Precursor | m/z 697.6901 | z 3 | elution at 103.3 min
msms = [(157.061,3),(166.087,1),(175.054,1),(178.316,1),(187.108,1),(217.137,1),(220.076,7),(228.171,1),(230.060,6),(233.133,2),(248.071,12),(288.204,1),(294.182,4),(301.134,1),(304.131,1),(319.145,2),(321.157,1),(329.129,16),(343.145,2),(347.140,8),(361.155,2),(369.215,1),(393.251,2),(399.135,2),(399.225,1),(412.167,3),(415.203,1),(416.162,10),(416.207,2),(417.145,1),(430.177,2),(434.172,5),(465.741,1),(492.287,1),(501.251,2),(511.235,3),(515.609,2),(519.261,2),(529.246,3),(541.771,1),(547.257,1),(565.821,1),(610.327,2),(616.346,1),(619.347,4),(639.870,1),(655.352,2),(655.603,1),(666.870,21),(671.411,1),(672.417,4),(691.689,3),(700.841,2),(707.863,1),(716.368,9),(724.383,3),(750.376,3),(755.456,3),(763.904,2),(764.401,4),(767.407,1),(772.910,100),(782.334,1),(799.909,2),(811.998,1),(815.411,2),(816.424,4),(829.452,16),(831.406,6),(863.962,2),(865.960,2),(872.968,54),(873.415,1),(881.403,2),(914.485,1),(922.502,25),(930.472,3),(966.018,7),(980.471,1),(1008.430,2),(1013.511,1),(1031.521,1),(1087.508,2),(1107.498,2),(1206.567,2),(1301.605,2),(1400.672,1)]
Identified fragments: y2 +RL 288.204 | y5 +RVE 672.417 | y8^2+ +PVD 492.287 | y9^2+ +F 565.821 | y10^2+ +T 616.346 | y11^2+ +T 666.870 | y12^2+ +D 724.383 | y13^2+ +P 772.910 | y14^2+ +L 829.452 | y15^2+ +S 872.968 | y16^2+ +V 922.502 | y17^2+ +S 966.018 | b2 +C[Carbamidomethyl]S 248.071 | b3 +V 347.140 | b4 +S 434.172 | b5 +L 547.257 | y13-H2O^2+ 763.904 | y13-NH3^2+ 764.401 | y15-H2O^2+ 863.962 | b2-H2O 230.060 | b3-H2O 329.129 | b4-H2O 416.162 | b5-H2O 529.246 | a2 220.076 | a3 319.145 | a5 519.261 | prec-H2O^3+ 691.689 | internal-SV 187.108
Interpretation: C[Carbamidomethyl]SVSLPDTTFPVDRVERL (very high)
Mods: carbamidomethylation on C1
Theoretical neutral mass: 2090.0466 Da
Bond coverage: 12 of 17
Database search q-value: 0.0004
Protein match: Olfactomedin-4 (OLFM4, Q6UX06)
Position in protein: 85-102
Protein's organism: Homo sapiens
Observed mass: 2090.048 Da
Termini: one end was not made by the enzyme

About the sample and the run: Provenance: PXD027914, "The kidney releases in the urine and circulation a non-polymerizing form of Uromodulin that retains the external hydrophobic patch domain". Sample origin: Homo sapiens. Sample details: method: Orbitrap Fusion Lumos, chymotrypsin digest, EThcD. Digestion was done with chymotrypsin. Precursors were fragmented using HCD.